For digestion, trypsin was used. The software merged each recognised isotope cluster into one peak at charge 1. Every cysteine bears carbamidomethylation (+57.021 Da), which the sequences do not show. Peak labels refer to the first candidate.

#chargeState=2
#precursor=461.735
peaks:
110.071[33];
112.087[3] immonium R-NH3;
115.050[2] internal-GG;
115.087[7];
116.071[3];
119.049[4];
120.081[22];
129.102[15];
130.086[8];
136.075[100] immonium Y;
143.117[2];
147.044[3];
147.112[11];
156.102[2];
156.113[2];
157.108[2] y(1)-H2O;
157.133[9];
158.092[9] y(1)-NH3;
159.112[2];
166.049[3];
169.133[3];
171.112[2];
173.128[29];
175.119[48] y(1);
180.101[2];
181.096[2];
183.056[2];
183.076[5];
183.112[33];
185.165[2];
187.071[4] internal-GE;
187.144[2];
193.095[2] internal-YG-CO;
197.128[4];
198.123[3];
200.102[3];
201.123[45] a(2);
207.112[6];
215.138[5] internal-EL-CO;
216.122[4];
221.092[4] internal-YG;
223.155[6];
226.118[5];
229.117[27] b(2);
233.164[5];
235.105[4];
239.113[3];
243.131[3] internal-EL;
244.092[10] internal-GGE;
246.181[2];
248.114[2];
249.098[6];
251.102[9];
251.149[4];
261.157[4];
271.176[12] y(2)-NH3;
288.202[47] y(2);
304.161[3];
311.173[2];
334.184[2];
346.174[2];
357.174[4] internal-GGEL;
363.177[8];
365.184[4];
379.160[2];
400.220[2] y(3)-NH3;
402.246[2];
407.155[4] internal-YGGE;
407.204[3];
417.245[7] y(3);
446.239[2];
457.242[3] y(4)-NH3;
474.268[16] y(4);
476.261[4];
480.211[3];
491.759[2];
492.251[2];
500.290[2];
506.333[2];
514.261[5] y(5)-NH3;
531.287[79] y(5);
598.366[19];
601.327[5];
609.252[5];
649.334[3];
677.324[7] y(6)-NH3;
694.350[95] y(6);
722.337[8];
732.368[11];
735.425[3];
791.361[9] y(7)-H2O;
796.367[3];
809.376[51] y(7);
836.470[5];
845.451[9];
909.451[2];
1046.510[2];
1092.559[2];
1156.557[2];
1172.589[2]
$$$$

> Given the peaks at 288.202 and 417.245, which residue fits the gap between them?
The observed gap, 129.043, agrees with the residue mass of glutamate (E), 129.043.

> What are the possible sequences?
LDYGGELR (prob. 99%)

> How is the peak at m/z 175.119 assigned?
Peak m/z 175.119 -> y(1): the last residue (R), charge 1+.

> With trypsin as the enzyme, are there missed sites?
None present.

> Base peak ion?
m/z 136.075 is labelled immonium Y, which refers to the immonium ion of tyrosine.